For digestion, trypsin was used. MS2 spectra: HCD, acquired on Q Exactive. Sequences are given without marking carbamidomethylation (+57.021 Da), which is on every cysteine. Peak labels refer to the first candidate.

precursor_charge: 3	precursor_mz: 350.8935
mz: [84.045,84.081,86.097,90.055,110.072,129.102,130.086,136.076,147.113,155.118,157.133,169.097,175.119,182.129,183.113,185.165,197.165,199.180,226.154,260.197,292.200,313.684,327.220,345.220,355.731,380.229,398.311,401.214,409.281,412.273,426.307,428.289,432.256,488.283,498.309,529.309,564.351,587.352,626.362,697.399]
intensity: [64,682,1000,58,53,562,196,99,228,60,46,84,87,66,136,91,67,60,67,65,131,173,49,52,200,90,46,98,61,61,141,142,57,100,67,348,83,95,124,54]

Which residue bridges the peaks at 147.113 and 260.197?
Gap of 113.084 observed, consistent with residue mass 113.084 for leucine or isoleucine (L/I).

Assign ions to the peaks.
147.113 = y1; 260.197 = y2; 428.289 = y4; 327.220 = y6(2+); 355.731 = y7(2+); 412.273 = y8(2+); 129.102 = y1-H2O; 130.086 = y1-NH3; 380.229 = b4-H2O; 345.220 = prec-NH3(3+); 84.045 = immonium Q-NH3; 84.081 = immonium K-NH3; 86.097 = immonium L/I

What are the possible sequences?
1. QVLGPKPALK | 99%

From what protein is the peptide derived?
Macrophage-capping protein (CAPG, P40121), residues 222 to 231.

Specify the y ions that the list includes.
y1, y2, y4, y6, y7 and y8.

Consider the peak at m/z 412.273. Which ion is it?
Ion: y8(2+). m/z: 412.273. Corresponds to the last 8 residues (LGPKPALK), charge 2+.